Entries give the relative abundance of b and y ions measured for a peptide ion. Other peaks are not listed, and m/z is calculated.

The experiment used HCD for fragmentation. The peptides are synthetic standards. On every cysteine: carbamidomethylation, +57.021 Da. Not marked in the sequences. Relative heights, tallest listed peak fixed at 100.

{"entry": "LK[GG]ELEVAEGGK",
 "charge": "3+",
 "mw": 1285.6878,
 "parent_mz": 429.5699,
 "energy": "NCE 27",
 "MZ": [147.113, 204.134, 231.121, 243.140, 261.156, 280.656, 299.682, 356.229, 364.203, 390.198, 461.235, 485.272, 542.288, 560.304, 587.309, 598.356, 689.346, 727.398, 826.467, 897.504],
 "abundance": [6, 7, 7, 4, 40, 7, 1, 6, 5, 36, 100, 19, 1, 46, 2, 21, 8, 41, 8, 1],
 "ann": ["y1", "y2", "y5(2+)", "b3(2+)", "y3", "y6(2+)", "b4(2+)", "b2", "b5(2+)", "y4", "y5", "b3", "b9(2+)", "y6", "y10(2+)", "b4", "y7", "b5", "b6", "b7"]}

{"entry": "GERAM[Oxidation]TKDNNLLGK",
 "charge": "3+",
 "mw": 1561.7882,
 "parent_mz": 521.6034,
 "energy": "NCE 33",
 "MZ": [147.113, 187.071, 204.134, 281.126, 317.218, 343.172, 395.697, 414.210, 430.302, 451.259, 453.211, 510.232, 544.345, 561.245, 567.254, 623.796, 658.388, 662.293, 680.338, 708.849, 773.415, 790.388, 901.510, 905.415, 1002.558, 1019.457],
 "abundance": [32, 3, 100, 2, 30, 10, 2, 7, 7, 5, 11, 13, 7, 20, 41, 26, 10, 17, 13, 4, 29, 4, 3, 3, 1, 1],
 "ann": ["y1", "b2", "y2", "b5(2+)", "y3", "b3", "b7(2+)", "b4", "y4", "y8(2+)", "b8(2+)", "b9(2+)", "y5", "b5", "b10(2+)", "b11(2+)", "y6", "b6", "b12(2+)", "b13(2+)", "y7", "b7", "y8", "b8", "y9", "b9"]}

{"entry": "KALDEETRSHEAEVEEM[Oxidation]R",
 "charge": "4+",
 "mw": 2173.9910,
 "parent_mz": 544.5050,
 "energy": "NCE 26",
 "MZ": [175.119, 290.623, 322.154, 340.158, 389.863, 404.679, 428.250, 432.877, 440.197, 451.197, 456.557, 497.228, 499.571, 532.594, 540.242, 575.608, 580.240, 583.257, 584.291, 618.622, 621.599, 648.813, 659.294, 679.308, 682.973, 684.331, 686.336, 745.339, 748.852, 798.387, 808.351, 862.908, 879.388, 931.895],
 "abundance": [2, 2, 6, 10, 2, 1, 4, 22, 3, 15, 27, 11, 53, 15, 100, 8, 36, 7, 15, 3, 2, 13, 10, 21, 25, 9, 5, 2, 35, 6, 12, 1, 6, 2],
 "ann": ["y1", "y4(2+)", "y2", "y5(2+)", "b10(3+)", "y6(2+)", "b4", "b11(3+)", "y7(2+)", "y3", "b12(3+)", "y12(3+)", "b13(3+)", "b14(3+)", "y13(3+)", "b15(3+)", "y4", "y14(3+)", "b10(2+)", "b16(3+)", "y15(3+)", "b11(2+)", "y16(3+)", "y5", "y17(3+)", "b12(2+)", "b6", "y12(2+)", "b13(2+)", "b14(2+)", "y6", "b15(2+)", "y7", "y15(2+)"]}

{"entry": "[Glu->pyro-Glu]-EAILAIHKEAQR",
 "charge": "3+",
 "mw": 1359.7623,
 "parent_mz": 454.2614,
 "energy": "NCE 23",
 "MZ": [183.076, 296.160, 316.180, 374.215, 384.709, 409.245, 441.251, 476.770, 480.282, 494.285, 503.257, 533.312, 589.854, 631.352, 768.411],
 "abundance": [3, 8, 5, 2, 19, 10, 29, 100, 5, 1, 4, 74, 10, 5, 2],
 "ann": ["b2", "b3", "y5(2+)", "y3", "y6(2+)", "b4", "y7(2+)", "y8(2+)", "b5", "b9(2+)", "y4", "y9(2+)", "y10(2+)", "y5", "y6"]}

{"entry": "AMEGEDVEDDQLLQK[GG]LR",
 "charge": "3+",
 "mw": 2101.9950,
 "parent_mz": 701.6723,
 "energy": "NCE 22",
 "MZ": [175.119, 203.085, 288.203, 329.703, 332.127, 386.245, 389.149, 442.787, 506.817, 518.192, 530.341, 564.330, 621.844, 633.218, 658.399, 686.365, 732.287, 735.899, 771.484, 793.413, 857.934, 861.329, 884.568, 886.445, 950.966, 976.356, 1012.626, 1016.486, 1091.383, 1127.653, 1219.442, 1242.680, 1332.526, 1371.723],
 "abundance": [8, 32, 8, 2, 11, 4, 2, 2, 2, 4, 11, 2, 4, 2, 24, 17, 4, 11, 19, 20, 10, 1, 7, 61, 100, 1, 2, 2, 1, 2, 5, 3, 3, 3],
 "ann": ["y1", "b2", "y2", "y4(2+)", "b3", "y5(2+)", "b4", "y6(2+)", "y7(2+)", "b5", "y3", "y8(2+)", "y9(2+)", "b6", "y4", "y10(2+)", "b7", "y11(2+)", "y5", "y12(2+)", "y13(2+)", "b8", "y6", "y14(2+)", "y15(2+)", "b9", "y7", "y16(2+)", "b10", "y8", "b11", "y9", "b12", "y10"]}

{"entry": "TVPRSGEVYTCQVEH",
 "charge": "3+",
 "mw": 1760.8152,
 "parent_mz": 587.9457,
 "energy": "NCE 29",
 "MZ": [156.077, 201.123, 285.119, 336.642, 384.188, 387.166, 468.698, 512.246, 598.331, 672.277, 727.373, 773.325, 781.357, 826.442, 936.388, 989.505],
 "abundance": [25, 22, 11, 3, 5, 5, 3, 4, 2, 13, 14, 21, 100, 17, 7, 5],
 "ann": ["y1", "b2", "y2", "y5(2+)", "y3", "y6(2+)", "y7(2+)", "y4", "b6", "y5", "b7", "y6", "y13(2+)", "b8", "y7", "b9"]}

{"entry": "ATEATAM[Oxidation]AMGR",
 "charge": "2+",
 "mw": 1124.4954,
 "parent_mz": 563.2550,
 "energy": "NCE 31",
 "MZ": [173.092, 175.119, 232.140, 291.130, 302.135, 326.649, 363.181, 373.172, 377.173, 412.691, 434.218, 474.219, 581.253, 652.291, 753.338, 824.375, 953.418],
 "abundance": [64, 18, 34, 3, 33, 10, 29, 12, 6, 3, 49, 9, 57, 79, 100, 88, 51],
 "ann": ["b2", "y1", "y2", "y5(2+)", "b3", "y6(2+)", "y3", "b4", "y7(2+)", "y8(2+)", "y4", "b5", "y5", "y6", "y7", "y8", "y9"]}

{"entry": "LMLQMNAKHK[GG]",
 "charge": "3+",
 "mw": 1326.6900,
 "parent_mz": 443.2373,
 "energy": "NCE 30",
 "MZ": [245.132, 261.156, 358.216, 398.215, 421.719, 485.748, 526.310, 542.290, 597.347, 607.810, 711.390, 842.430, 970.489],
 "abundance": [43, 30, 5, 56, 14, 32, 18, 83, 24, 44, 46, 100, 14],
 "ann": ["b2", "y1", "b3", "y2", "y6(2+)", "y7(2+)", "y3", "y8(2+)", "y4", "y9(2+)", "y5", "y6", "y7"]}

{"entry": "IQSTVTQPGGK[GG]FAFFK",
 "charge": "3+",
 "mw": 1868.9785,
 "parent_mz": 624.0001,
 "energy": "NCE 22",
 "MZ": [147.113, 242.150, 294.181, 329.182, 430.230, 441.250, 512.287, 529.298, 556.798, 606.323, 620.827, 630.346, 659.355, 671.351, 720.885, 758.404, 771.409, 788.910, 814.925, 878.954, 958.515, 1015.536, 1112.589, 1240.647],
 "abundance": [1, 36, 2, 5, 1, 1, 1, 3, 25, 1, 3, 1, 2, 10, 6, 3, 10, 1, 100, 9, 2, 1, 23, 1],
 "ann": ["y1", "b2", "y2", "b3", "b4", "y3", "y4", "b5", "y9(2+)", "b11(2+)", "y10(2+)", "b6", "y5", "y11(2+)", "y12(2+)", "b7", "y13(2+)", "b14(2+)", "y14(2+)", "y15(2+)", "y7", "y8", "y9", "y10"]}

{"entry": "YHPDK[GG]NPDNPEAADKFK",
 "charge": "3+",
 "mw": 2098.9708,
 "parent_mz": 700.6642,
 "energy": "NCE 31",
 "MZ": [147.113, 294.181, 301.130, 422.276, 453.240, 510.261, 537.303, 541.239, 598.260, 608.340, 616.301, 679.377, 755.347, 782.345, 794.392, 808.420, 851.905, 869.390, 900.432, 905.473, 1019.516, 1081.470, 1134.543, 1195.513, 1231.595],
 "abundance": [6, 6, 100, 7, 21, 7, 3, 5, 5, 3, 9, 15, 2, 3, 9, 9, 3, 13, 87, 45, 15, 6, 3, 7, 12],
 "ann": ["y1", "y2", "b2", "y3", "y8(2+)", "y9(2+)", "y4", "b8(2+)", "b9(2+)", "y5", "y11(2+)", "y6", "b5", "b13(2+)", "y13(2+)", "y7", "y14(2+)", "b6", "y15(2+)", "y8", "y9", "b8", "y10", "b9", "y11"]}

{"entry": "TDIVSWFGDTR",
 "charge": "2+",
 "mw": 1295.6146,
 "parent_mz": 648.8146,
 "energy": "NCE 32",
 "MZ": [175.119, 217.082, 276.167, 330.166, 391.194, 429.234, 448.215, 516.266, 595.283, 781.363, 868.395, 967.463, 1080.547, 1195.574],
 "abundance": [5, 35, 27, 50, 2, 5, 18, 2, 31, 32, 100, 47, 8, 1],
 "ann": ["y1", "b2", "y2", "b3", "y3", "b4", "y4", "b5", "y5", "y6", "y7", "y8", "y9", "y10"]}